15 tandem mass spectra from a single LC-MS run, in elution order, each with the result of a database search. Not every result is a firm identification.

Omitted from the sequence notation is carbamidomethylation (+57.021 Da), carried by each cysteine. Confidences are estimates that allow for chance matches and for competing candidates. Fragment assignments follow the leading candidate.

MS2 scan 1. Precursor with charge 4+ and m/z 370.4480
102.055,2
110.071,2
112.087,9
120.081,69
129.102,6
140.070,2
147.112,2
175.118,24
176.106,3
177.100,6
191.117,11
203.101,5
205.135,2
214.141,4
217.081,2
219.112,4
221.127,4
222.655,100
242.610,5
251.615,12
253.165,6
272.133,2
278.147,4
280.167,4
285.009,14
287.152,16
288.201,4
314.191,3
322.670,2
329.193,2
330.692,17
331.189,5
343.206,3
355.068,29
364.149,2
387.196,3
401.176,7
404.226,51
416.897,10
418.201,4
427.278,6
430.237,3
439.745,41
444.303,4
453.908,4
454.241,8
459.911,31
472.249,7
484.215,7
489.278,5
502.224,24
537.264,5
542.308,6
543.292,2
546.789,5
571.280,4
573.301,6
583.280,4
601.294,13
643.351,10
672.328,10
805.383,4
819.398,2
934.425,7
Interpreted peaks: 175.118 is y1 +R, 444.303 is y3 +LR, 222.655 is y3^2, 280.167 is y4^2 +D, 330.692 is y5^2 +T, 404.226 is y6^2 +F, 439.745 is y7^2 +A, 489.278 is y8^2 +V, 546.789 is y9^2 +D, 416.897 is y10^3 +R, 459.911 is y11^3 +E, 387.196 is b3 +TER, 502.224 is b4 +D, 251.615 is b4^2, 601.294 is b5 +V, 672.328 is b6 +A, 819.398 is b7 +F, 314.191 is y2-NH3, 427.278 is y3-NH3, 214.141 is y3-NH3^2, 542.308 is y4-NH3, 643.351 is y5-NH3, 484.215 is b4-H2O, 242.610 is b4-H2O^2, 583.280 is b5-H2O, 203.101 is a2, 573.301 is a5, 191.117 is AF-CO internal, 217.081 is TD internal, 219.112 is AF internal, 272.133 is RD internal, 364.149 is FTD internal, 401.176 is ERD internal, 102.055 is immonium E, 112.087 is immonium R-NH3, 120.081 is immonium F
Call: TERDVAFTDLRR (confidence 0.99)

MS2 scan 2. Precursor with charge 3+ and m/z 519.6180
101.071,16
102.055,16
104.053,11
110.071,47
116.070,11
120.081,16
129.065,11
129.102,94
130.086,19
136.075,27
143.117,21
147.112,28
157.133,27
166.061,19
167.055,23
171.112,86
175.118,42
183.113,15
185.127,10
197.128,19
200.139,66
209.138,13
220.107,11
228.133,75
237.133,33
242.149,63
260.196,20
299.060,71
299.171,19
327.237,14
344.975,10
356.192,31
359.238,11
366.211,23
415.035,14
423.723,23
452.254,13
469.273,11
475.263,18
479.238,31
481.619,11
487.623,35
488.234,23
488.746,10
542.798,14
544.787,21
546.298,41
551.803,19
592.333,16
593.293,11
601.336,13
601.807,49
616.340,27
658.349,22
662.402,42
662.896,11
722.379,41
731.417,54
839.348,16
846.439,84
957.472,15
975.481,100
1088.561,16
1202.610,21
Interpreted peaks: 175.118 is y1 +R, 475.263 is y4 +NSV, 546.298 is y5 +A, 731.417 is y7 +GK, 366.211 is y7^2, 846.439 is y8 +N[+0.9840], 423.723 is y8^2, 975.481 is y9 +E, 1088.561 is y10 +I, 544.787 is y10^2, 1202.610 is y11 +N, 601.807 is y11^2, 658.349 is y12^2 +I, 722.379 is y14^2 +GA, 171.112 is b2 +IG, 242.149 is b3 +A, 469.273 is b5 +IN, 957.472 is y9-H2O, 479.238 is y9-H2O^2, 593.293 is y11-NH3^2, 452.254 is b5-NH3, 143.117 is a2, 101.071 is GA-CO internal, 129.065 is GA internal, 157.133 is AI-CO internal, 185.127 is AI internal, 200.139 is KA internal, 228.133 is IN internal, 299.171 is AIN internal, 356.192 is GAIN internal, 102.055 is immonium E
Call: IGAINIEN[+0.9840]GKANSVR (confidence 0.99)

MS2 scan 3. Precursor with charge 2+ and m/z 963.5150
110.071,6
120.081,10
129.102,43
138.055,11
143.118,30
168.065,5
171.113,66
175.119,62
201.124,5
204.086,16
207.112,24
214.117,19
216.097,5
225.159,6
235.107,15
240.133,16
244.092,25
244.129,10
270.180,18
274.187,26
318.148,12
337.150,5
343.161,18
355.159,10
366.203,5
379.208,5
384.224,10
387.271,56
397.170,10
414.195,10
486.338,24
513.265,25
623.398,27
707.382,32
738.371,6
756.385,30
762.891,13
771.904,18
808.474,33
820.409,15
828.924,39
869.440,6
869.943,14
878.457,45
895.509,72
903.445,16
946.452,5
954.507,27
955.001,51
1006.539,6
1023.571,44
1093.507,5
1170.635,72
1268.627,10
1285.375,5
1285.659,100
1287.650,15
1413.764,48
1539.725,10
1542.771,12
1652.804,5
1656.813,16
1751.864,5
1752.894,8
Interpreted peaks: 175.119 is y1 +R, 274.187 is y2 +V, 387.271 is y3 +I, 486.338 is y4 +V, 623.398 is y5 +H, 808.474 is y7 +GQ, 895.509 is y8 +S, 1023.571 is y9 +Q, 1170.635 is y10 +F, 1285.659 is y11 +D, 1413.764 is y12 +K, 707.382 is y12^2, 771.904 is y13^2 +E, 828.924 is y14^2 +N, 878.457 is y15^2 +V, 171.113 is b2 +AV, 270.180 is b3 +V, 384.224 is b4 +N, 513.265 is b5 +E, 756.385 is b7 +KD, 1006.539 is y9-NH3, 1268.627 is y11-NH3, 762.891 is y13-H2O^2, 820.409 is y14-NH3^2, 869.943 is y15-NH3^2, 738.371 is b7-H2O, 143.118 is a2, 954.507 is precursor-H2O^2, 955.001 is precursor-NH3^2, 214.117 is VN internal, 216.097 is QS internal, 244.092 is NE internal, 244.129 is KD internal, 343.161 is VNE internal, 110.071 is immonium H, 120.081 is immonium F
Call: AVVNEKDFQSGQHVIVR (confidence 0.99)

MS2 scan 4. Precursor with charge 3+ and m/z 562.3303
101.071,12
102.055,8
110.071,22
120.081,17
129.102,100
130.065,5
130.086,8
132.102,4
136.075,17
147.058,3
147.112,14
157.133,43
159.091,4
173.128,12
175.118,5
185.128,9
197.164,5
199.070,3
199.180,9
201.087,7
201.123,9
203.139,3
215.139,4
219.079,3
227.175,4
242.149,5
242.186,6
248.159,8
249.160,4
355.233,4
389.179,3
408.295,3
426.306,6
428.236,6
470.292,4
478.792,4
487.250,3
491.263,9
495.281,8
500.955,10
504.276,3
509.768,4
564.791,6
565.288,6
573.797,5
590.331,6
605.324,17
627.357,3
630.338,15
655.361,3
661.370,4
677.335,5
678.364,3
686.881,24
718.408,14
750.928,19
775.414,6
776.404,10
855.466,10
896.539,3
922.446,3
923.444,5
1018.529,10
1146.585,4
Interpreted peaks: 147.112 is y1 +K, 248.159 is y2 +T, 504.276 is y4 +QQ, 605.324 is y5 +T, 718.408 is y6 +L, 855.466 is y7 +H, 428.236 is y7^2, 1018.529 is y8 +Y, 509.768 is y8^2, 1146.585 is y9 +Q, 573.797 is y9^2, 630.338 is y10^2 +I, 686.881 is y11^2 +L, 750.928 is y12^2 +K, 500.955 is y12^3, 185.128 is b2 +AL, 426.306 is b4 +KL, 129.102 is y1-H2O, 130.086 is y1-NH3, 487.250 is y4-NH3, 564.791 is y9-H2O^2, 565.288 is y9-NH3^2, 678.364 is y11-NH3^2, 408.295 is b4-H2O, 157.133 is a2, 199.180 is LI-CO internal, 215.139 is LT internal, 227.175 is LI internal, 242.149 is IQ internal, 242.186 is LK internal, 355.233 is LIQ internal, 101.071 is immonium Q, 110.071 is immonium H, 136.075 is immonium Y
Call: ALKLIQYHLTQQTK (confidence 0.99)

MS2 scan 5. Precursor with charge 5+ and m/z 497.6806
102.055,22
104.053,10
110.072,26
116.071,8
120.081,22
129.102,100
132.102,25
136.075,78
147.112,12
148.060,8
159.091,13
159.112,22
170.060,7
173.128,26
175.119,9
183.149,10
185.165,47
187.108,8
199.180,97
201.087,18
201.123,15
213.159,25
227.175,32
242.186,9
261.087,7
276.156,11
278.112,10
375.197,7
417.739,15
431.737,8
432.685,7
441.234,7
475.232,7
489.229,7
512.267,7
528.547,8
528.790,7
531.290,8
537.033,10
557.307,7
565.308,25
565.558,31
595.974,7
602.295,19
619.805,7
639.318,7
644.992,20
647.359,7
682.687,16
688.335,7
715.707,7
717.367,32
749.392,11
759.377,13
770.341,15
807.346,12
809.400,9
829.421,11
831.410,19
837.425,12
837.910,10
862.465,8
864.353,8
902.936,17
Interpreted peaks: 148.060 is y1 +E, 276.156 is y2 +K, 619.805 is y10^2, 688.335 is y11^2 +H, 759.377 is y13^2 +AA, 837.425 is y15^2 +GV, 902.936 is y16^2 +M, 602.295 is y16^3, 644.992 is y17^3 +K, 682.687 is y18^3 +I, 715.707 is y19^3 +V, 227.175 is b2 +LI, 199.180 is a2, 102.055 is immonium E, 104.053 is immonium M, 110.072 is immonium H
Call: LILVIKMGVAAHKKSHEESHKE (confidence 0.99)

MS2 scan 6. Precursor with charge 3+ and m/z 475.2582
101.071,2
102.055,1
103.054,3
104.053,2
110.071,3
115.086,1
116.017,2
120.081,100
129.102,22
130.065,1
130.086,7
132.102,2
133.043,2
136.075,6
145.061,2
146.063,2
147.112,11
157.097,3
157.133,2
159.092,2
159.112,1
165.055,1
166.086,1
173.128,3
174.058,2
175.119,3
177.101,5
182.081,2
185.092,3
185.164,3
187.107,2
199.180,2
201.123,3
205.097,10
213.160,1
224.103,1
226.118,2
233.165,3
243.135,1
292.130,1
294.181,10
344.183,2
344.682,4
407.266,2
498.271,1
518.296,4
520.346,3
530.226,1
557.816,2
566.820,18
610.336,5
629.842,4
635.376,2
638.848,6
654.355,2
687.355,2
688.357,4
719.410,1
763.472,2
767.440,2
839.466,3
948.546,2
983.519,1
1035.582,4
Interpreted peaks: 147.112 is y1 +K, 294.181 is y2 +F, 407.266 is y3 +L, 520.346 is y4 +L, 635.376 is y5 +D, 763.472 is y6 +K, 948.546 is y8 +GQ, 1035.582 is y9 +S, 518.296 is y9^2, 566.820 is y10^2 +P, 610.336 is y11^2 +S, 638.848 is y12^2 +G, 205.097 is b2 +FG, 292.130 is b3 +S, 129.102 is y1-H2O, 130.086 is y1-NH3, 557.816 is y10-H2O^2, 629.842 is y12-H2O^2, 177.101 is a2, 145.061 is GS internal, 157.097 is SP-CO internal, 185.092 is SP internal, 101.071 is immonium Q, 120.081 is immonium F
Call: FGSPSGQKDLLFK (confidence 0.99)

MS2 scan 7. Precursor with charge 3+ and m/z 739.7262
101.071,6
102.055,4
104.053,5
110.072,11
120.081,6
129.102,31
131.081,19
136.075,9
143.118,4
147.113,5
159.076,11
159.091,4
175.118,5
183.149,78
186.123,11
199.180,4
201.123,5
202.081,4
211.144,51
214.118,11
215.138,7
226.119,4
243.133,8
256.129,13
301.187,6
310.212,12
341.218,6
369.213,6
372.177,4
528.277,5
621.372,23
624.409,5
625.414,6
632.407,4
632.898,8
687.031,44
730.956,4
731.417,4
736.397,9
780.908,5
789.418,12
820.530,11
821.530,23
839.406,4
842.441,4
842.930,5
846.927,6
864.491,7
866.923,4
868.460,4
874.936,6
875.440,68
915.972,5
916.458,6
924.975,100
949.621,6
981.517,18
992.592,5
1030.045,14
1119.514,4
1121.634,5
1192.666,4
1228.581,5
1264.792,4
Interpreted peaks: 621.372 is y5, 736.397 is y6 +D, 864.491 is y7 +K, 992.592 is y8 +K, 1121.634 is y9 +E, 1192.666 is y10 +A, 789.418 is y13^2 +QEQ, 846.927 is y14^2 +D, 875.440 is y15^2 +G, 924.975 is y16^2 +V, 981.517 is y17^2 +I, 1030.045 is y18^2 +P, 687.031 is y18^3, 159.076 is b2 +SA, 256.129 is b3 +P, 369.213 is b4 +I, 780.908 is y13-NH3^2, 866.923 is y15-NH3^2, 915.972 is y16-H2O^2, 916.458 is y16-NH3^2, 131.081 is a2, 341.218 is a4, 183.149 is PI-CO internal, 211.144 is PI internal, 310.212 is PIV internal, 101.071 is immonium Q, 102.055 is immonium E, 120.081 is immonium F
Call: SAPIVGDQEQAEKKDLRSVF (confidence 0.90)

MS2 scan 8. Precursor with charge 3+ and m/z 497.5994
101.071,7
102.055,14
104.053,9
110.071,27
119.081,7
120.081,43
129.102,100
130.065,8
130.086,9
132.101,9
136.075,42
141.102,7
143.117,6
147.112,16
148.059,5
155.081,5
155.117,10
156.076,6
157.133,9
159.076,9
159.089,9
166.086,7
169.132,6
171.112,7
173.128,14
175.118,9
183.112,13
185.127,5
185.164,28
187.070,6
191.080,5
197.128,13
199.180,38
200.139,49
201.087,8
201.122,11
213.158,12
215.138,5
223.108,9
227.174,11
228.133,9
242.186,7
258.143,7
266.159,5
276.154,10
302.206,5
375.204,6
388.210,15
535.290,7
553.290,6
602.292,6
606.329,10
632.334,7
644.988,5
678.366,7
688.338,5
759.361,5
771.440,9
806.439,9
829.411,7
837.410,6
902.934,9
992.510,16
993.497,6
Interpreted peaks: 147.112 is y1 +K, 276.154 is y2 +E, 535.290 is y4 +MK, 606.329 is y5 +A, 806.439 is y7 +SL, 992.510 is y9 +GE, 553.290 is y10^2 +L, 632.334 is y12^2 +AS, 228.133 is b2 +NI, 129.102 is y1-H2O, 130.086 is y1-NH3, 258.143 is y2-H2O, 200.139 is a2, 102.055 is immonium E, 104.053 is immonium M
Call: NIASLGESLAMKEK (confidence 0.99)

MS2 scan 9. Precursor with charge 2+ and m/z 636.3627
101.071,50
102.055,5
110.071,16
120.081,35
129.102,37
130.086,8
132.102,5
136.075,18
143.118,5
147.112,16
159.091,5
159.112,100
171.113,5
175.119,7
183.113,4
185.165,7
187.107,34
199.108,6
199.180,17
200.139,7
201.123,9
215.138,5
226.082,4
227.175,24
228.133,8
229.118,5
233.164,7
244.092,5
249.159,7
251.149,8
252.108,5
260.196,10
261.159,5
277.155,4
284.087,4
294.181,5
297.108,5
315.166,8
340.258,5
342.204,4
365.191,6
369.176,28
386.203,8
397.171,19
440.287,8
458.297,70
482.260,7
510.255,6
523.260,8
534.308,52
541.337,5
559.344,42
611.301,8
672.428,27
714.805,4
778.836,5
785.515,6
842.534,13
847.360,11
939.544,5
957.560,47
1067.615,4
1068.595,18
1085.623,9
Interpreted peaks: 147.112 is y1 +K, 260.196 is y2 +L, 458.297 is y4 +PT, 559.344 is y5 +T, 672.428 is y6 +L, 785.515 is y7 +L, 842.534 is y8 +G, 957.560 is y9 +N[+0.9840], 1085.623 is y10 +Q, 187.107 is b2 +SV, 315.166 is b3 +Q, 129.102 is y1-H2O, 130.086 is y1-NH3, 440.287 is y4-H2O, 541.337 is y5-H2O, 939.544 is y9-H2O, 1067.615 is y10-H2O, 1068.595 is y10-NH3, 534.308 is y10-H2O^2, 159.112 is a2, 143.118 is GL-CO internal, 171.113 is GL internal, 199.108 is TP internal, 199.180 is LL-CO internal, 200.139 is VQ-CO internal, 215.138 is LT internal, 227.175 is LL internal, 228.133 is VQ internal, 244.092 is QN[+0.9840] internal, 101.071 is immonium Q
Call: SVQN[+0.9840]GLLTPTLK (confidence 0.99)

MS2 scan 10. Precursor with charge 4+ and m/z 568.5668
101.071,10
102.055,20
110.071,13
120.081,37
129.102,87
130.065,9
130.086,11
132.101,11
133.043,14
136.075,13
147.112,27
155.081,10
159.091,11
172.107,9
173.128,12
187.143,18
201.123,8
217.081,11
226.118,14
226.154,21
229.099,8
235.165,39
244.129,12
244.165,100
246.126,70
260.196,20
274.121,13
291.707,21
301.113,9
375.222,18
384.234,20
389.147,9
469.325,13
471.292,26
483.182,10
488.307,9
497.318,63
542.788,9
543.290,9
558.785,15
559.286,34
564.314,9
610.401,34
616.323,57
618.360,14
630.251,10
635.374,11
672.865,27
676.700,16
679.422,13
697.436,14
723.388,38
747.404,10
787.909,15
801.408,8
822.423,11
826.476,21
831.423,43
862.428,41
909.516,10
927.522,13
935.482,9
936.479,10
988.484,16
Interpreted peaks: 147.112 is y1 +K, 244.165 is y2 +P, 542.788 is y9^2, 616.323 is y10^2 +F, 672.865 is y11^2 +I, 723.388 is y12^2 +T, 787.909 is y13^2 +E, 831.423 is y14^2 +S, 384.234 is b3 +IRN, 497.318 is b4 +L, 610.401 is b5 +L, 697.436 is b6 +S, 826.476 is b7 +E, 927.522 is b8 +T, 676.700 is b17^3, 129.102 is y1-H2O, 130.086 is y1-NH3, 226.154 is y2-H2O, 822.423 is y14-H2O^2, 679.422 is b6-H2O, 909.516 is b8-H2O, 469.325 is a4, 173.128 is LS-CO internal, 201.123 is LS internal, 217.081 is SE internal, 101.071 is immonium Q, 102.055 is immonium E, 120.081 is immonium F, 543.290 is y9^2+i
Call: IRNLLSETIFKRDQSPEPK (confidence 0.99)

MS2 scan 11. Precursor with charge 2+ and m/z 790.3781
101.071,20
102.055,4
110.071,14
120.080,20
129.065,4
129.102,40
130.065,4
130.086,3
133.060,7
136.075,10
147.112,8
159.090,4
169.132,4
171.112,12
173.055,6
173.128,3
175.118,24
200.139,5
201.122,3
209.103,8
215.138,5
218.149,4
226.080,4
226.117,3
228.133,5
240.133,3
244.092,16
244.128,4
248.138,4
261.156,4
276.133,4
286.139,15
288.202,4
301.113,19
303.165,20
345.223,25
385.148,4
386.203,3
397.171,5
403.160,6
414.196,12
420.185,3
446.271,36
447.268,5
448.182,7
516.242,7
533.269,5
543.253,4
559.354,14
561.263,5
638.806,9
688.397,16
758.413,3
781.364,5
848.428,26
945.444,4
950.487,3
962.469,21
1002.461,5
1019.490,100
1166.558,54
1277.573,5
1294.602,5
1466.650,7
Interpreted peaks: 175.118 is y1 +R, 288.202 is y2 +I, 345.223 is y3 +G, 446.271 is y4 +T, 559.354 is y5 +I, 688.397 is y6 +E, 848.428 is y7 +C, 962.469 is y8 +N, 1019.490 is y9 +G, 1166.558 is y10 +F, 171.112 is b2 +IG, 286.139 is b3 +D, 414.196 is b4 +Q, 561.263 is b5 +F, 945.444 is y8-NH3, 1002.461 is y9-NH3, 638.806 is y11-H2O^2, 397.171 is b4-NH3, 543.253 is b5-H2O, 386.203 is a4, 533.269 is a5, 781.364 is precursor-H2O^2, 173.055 is GD internal, 215.138 is IT internal, 244.092 is DQ internal, 248.138 is QF-CO internal, 276.133 is QF internal, 301.113 is GDQ internal, 403.160 is CEI internal, 448.182 is GDQF internal, 101.071 is immonium Q, 102.055 is immonium E, 120.080 is immonium F
Call: IGDQFGNCEITGIR (confidence 0.99)

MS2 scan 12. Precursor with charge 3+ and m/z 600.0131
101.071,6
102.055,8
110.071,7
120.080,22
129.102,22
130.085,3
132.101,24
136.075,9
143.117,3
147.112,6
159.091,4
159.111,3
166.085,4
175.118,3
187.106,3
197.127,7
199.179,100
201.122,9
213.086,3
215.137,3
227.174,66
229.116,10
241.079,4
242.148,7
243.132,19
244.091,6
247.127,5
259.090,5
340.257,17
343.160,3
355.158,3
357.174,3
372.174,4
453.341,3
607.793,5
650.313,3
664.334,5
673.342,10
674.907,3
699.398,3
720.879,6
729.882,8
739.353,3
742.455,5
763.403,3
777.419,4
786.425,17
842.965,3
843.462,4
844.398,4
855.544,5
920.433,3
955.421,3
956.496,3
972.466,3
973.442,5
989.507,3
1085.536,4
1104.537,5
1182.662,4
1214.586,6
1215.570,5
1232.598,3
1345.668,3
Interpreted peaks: 132.101 is y1 +L, 989.507 is y8, 1104.537 is y9 +D, 1232.598 is y10 +Q, 1345.668 is y11 +L, 673.342 is y11^2, 729.882 is y12^2 +L, 786.425 is y13^2 +L, 842.965 is y14^2 +L, 227.174 is b2 +LL, 340.257 is b3 +L, 453.341 is b4 +L, 243.132 is y2-H2O, 372.174 is y3-H2O, 1214.586 is y10-H2O, 1215.570 is y10-NH3, 607.793 is y10-H2O^2, 664.334 is y11-H2O^2, 720.879 is y12-H2O^2, 777.419 is y13-H2O^2, 199.179 is a2, 201.122 is EV-CO internal, 229.116 is EV internal, 241.079 is EE-H2O internal, 242.148 is LQ internal, 244.091 is QD internal, 259.090 is EE internal, 357.174 is LQD internal, 101.071 is immonium Q, 102.055 is immonium E, 843.462 is y14^2+i
Call: LLLLLQDKDKEVEEL (confidence 0.99)

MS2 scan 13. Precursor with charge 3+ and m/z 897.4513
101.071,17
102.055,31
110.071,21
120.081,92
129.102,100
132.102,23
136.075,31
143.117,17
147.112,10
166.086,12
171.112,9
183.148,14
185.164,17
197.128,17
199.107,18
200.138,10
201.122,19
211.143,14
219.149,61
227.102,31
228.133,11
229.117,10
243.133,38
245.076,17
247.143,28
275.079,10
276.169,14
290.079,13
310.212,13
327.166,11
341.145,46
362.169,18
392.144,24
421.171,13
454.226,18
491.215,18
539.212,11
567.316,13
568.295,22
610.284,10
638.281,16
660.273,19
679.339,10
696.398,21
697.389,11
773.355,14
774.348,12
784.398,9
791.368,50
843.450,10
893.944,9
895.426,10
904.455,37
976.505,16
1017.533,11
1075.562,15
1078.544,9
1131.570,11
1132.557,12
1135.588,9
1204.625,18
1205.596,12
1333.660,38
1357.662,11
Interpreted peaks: 132.102 is y1 +L, 421.171 is y3 +CE, 791.368 is y6 +KQN, 904.455 is y7 +I, 1017.533 is y8 +L, 1132.557 is y9 +N[+0.9840], 1357.662 is y11 +PQ, 679.339 is y11^2, 247.143 is b2 +VF, 362.169 is b3 +D, 491.215 is b4 +E, 638.281 is b5 +F, 976.505 is b8 +KPL, 1075.562 is b9 +V, 1204.625 is b10 +E, 1333.660 is b11 +E, 893.944 is b15^2, 1135.588 is b19^2, 243.133 is y2-H2O, 773.355 is y6-H2O, 774.348 is y6-NH3, 219.149 is a2, 610.284 is a5, 183.148 is PL-CO internal, 199.107 is EP-CO internal, 201.122 is VE-CO internal, 211.143 is PL internal, 227.102 is EP internal, 229.117 is VE internal, 245.076 is DE internal, 275.079 is NC internal, 276.169 is FK internal, 290.079 is CE internal, 310.212 is PLV internal, 341.145 is PQN[+0.9840] internal, 392.144 is FDE internal, 454.226 is PQN[+0.9840]L internal, 539.212 is FDEF internal, 568.295 is PLVEE internal, 101.071 is immonium Q, 102.055 is immonium E, 120.081 is immonium F
Call: VFDEFKPLVEEPQN[+0.9840]LIKQNCEL (confidence 0.65) / VFDEFKPLVEEPQ[+0.9840]NLIKQNCEL (confidence 0.30)

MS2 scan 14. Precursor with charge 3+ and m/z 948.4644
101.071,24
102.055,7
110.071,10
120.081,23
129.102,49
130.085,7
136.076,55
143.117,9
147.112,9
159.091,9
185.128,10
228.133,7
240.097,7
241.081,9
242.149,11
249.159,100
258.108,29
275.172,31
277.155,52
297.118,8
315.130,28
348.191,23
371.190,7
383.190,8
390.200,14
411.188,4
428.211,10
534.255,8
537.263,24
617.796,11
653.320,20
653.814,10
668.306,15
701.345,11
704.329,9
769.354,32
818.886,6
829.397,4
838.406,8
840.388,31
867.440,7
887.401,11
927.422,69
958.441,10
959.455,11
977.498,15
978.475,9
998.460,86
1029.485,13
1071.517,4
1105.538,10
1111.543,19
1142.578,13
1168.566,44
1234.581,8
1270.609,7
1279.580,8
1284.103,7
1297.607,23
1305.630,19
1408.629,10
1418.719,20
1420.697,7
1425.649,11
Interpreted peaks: 147.112 is y1 +K, 275.172 is y3 +GA, 390.200 is y4 +D, 537.263 is y5 +F, 668.306 is y6 +M, 769.354 is y7 +T, 840.388 is y8 +A, 927.422 is y9 +S, 998.460 is y10 +A, 1111.543 is y11 +I, 1168.566 is y12 +G, 1297.607 is y13 +E, 1425.649 is y14 +Q, 1284.103 is y25^2, 277.155 is b2 +YI, 348.191 is b3 +A, 534.255 is b5 +AD, 977.498 is b9, 1105.538 is b10 +Q, 1234.581 is b11 +E, 617.796 is b11^2, 1305.630 is b12 +A, 653.320 is b12^2, 1418.719 is b13 +I, 838.406 is b15^2 +QE, 129.102 is y1-H2O, 130.085 is y1-NH3, 1279.580 is y13-H2O, 1408.629 is y14-NH3, 704.329 is y14-H2O^2, 701.345 is b13-NH3^2, 829.397 is b15-H2O^2, 1029.485 is b20-NH3^2, 249.159 is a2, 185.128 is IA internal, 228.133 is VQ internal, 240.097 is QE-H2O internal, 242.149 is IQ internal, 258.108 is QE internal, 297.118 is QEG-H2O internal, 315.130 is QEG internal, 371.190 is IQE internal, 428.211 is VQEA internal, 101.071 is immonium Q, 102.055 is immonium E, 120.081 is immonium F, 136.076 is immonium Y
Call: YIAADSEKVQEAIQEGIASATMFDGAK (confidence 0.99)

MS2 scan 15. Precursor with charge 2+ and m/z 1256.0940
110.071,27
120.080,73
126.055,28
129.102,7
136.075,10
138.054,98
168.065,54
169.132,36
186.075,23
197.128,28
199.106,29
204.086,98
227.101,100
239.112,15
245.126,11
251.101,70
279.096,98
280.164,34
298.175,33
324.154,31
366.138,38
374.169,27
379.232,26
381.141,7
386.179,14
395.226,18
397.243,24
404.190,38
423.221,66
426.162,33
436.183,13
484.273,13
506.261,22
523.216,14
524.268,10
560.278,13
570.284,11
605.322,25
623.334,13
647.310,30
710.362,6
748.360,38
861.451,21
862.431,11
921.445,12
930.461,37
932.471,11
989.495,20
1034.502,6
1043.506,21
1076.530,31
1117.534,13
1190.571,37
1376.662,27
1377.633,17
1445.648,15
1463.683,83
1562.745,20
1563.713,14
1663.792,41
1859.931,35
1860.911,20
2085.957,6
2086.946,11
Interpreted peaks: 404.190 is y3 +HTF, 560.278 is y5 +GV, 647.310 is y6 +S, 748.360 is y7 +T, 932.471 is y9 +AL, 989.495 is y10 +G, 1076.530 is y11 +S, 1190.571 is y12 +N, 1376.662 is y13 +W, 1463.683 is y14 +S, 1562.745 is y15 +V, 1663.792 is y16 +T, 1859.931 is y18 +PV, 930.461 is y18^2, 1043.506 is y20^2 +PE, 279.096 is b2 +DY, 426.162 is b3 +F, 523.216 is b4 +P, 386.179 is y3-H2O, 921.445 is y18-H2O^2, 1034.502 is y20-H2O^2, 251.101 is a2, 169.132 is PV-CO internal, 197.128 is PV internal, 199.106 is PE-CO internal, 227.101 is PE internal, 239.112 is HT internal, 245.126 is FP internal, 280.164 is PVT-H2O internal, 298.175 is PVT internal, 324.154 is PEP internal, 374.169 is FPE internal, 397.243 is PVTV internal, 423.221 is PEPV internal, 484.273 is PVTVS internal, 524.268 is PEPVT internal, 623.334 is PEPVTV internal, 110.071 is immonium H, 120.080 is immonium F, 136.075 is immonium Y
Call: DYFPEPVTVSWNSGALTSGVHTF (confidence 0.99)

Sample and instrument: The sample was taken from Homo sapiens. Conditions of this sample: material: ejaculated spermatozoa. Fragmentation | HCD.